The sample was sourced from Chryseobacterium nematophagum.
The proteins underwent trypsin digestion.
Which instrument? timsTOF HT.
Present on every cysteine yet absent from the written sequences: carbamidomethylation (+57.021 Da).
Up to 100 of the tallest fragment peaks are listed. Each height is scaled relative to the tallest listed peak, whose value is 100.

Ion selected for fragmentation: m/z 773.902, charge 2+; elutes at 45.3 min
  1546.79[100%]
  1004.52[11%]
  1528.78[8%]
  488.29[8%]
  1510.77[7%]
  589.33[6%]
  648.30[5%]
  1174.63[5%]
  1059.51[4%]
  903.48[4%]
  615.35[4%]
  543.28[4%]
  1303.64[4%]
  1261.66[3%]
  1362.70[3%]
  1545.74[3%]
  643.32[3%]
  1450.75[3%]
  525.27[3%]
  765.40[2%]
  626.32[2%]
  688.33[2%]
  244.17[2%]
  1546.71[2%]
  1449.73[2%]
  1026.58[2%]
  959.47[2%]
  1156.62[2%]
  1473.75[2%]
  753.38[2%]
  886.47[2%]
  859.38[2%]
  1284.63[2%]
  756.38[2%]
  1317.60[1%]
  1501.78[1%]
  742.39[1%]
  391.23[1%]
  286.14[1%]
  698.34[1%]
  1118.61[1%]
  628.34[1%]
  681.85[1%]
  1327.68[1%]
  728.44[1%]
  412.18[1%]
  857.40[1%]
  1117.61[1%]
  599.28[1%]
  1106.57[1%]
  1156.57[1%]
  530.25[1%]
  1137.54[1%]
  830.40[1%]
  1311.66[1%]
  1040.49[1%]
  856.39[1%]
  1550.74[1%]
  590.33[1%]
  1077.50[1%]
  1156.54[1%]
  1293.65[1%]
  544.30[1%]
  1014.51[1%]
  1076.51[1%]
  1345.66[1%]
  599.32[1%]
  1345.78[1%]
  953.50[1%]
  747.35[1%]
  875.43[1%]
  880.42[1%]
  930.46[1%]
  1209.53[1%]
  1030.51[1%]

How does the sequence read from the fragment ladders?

At charge 2+, a precursor m/z of 773.902 gives a neutral mass of 1545.789 Da.

y fragments, read from the C-terminus, starting with one water and one proton (19.018):
y2 244.17: +225.15 = maybe K + P; order not shown
y3 391.23: +147.06 = F
y4 488.29: +97.06 = P
y5 589.33: +101.04 = T
y7 903.48: +314.15 = maybe Q + W; order not shown
y8 1004.52: +101.04 = T
y9 1117.61: +113.09 = L/I
y10 1174.63: +57.02 = G
y11 1261.66: +87.03 = S
y12 1362.70: +101.04 = T
y13 1449.73: +87.03 = S
Step from the final y ion to the whole peptide (MH+): 97.07 = P

b series, N-terminal residue first, counted from a proton (1.007):
b? 286.14: +285.13 = maybe E + R, or V + W; order not shown
b? 543.28: +257.14 = maybe E + K, or R + T; order not shown
b? 1059.51: +516.23 = an open gap
b? 1156.57: +97.06 = P
b? 1303.64: +147.07 = F
Last b ion to whole peptide (MH+, less water): 225.15 = maybe K + P; order not shown

What the steps support is PSTSGLT[314.15 Da]TPF[225.15 Da]; they leave the rest open. Mass does not tell L from I, so L stands for either.

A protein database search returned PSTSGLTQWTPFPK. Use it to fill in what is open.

314.15: QW, 314.138 by calculation
225.15: PK, 225.148 by calculation
The whole peptide comes to 1545.783 Da, against 1545.789 measured.

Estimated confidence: 98%
Peaks accounted for:
1546.79  precursor
1004.52  y8
488.29  y4
589.33  y5
1174.63  y10
1059.51  b10
903.48  y7
543.28  b6
1303.64  b12
1261.66  y11
1362.70  y12
1450.75  y13 M+1
525.27  b6-H2O
626.32  b7-H2O
244.17  y2
1449.73  y13
1156.62  y10-H2O
391.23  y3
286.14  b3
1118.61  y9 M+1
681.85  y12 2+
412.18  b5-H2O
1117.61  y9
1156.57  b11